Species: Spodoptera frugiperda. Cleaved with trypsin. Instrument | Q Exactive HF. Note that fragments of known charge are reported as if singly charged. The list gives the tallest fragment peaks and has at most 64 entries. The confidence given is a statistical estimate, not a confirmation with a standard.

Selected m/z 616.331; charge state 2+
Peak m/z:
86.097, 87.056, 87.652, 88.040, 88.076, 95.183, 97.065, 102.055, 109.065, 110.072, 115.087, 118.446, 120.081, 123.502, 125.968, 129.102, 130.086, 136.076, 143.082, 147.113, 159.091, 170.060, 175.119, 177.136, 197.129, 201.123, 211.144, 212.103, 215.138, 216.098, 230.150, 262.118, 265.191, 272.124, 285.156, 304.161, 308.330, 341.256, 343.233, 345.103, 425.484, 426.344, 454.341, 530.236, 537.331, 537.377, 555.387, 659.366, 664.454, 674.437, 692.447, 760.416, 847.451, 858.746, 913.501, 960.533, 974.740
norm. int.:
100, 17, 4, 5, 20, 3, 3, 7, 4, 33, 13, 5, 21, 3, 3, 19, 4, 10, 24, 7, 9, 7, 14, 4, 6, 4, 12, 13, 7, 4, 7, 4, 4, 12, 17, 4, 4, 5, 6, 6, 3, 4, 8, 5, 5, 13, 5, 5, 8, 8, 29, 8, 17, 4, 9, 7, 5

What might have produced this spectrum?
- AAEISTILEER, probability 0.99

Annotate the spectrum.
* 86.097 = imm(L/I)
* 102.055 = imm(E)
* 115.087 = a(2)
* 143.082 = b(2)
* 175.119 = y(1)
* 272.124 = b(3)
* 304.161 = y(2)
* 659.366 = y(5)
* 760.416 = y(6)
* 847.451 = y(7)
* 960.533 = y(8)

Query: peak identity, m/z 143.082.
Identity of m/z 143.082: b(2) - the first 2 residues (AA), charge 1+.

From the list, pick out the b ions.
b2 and b3.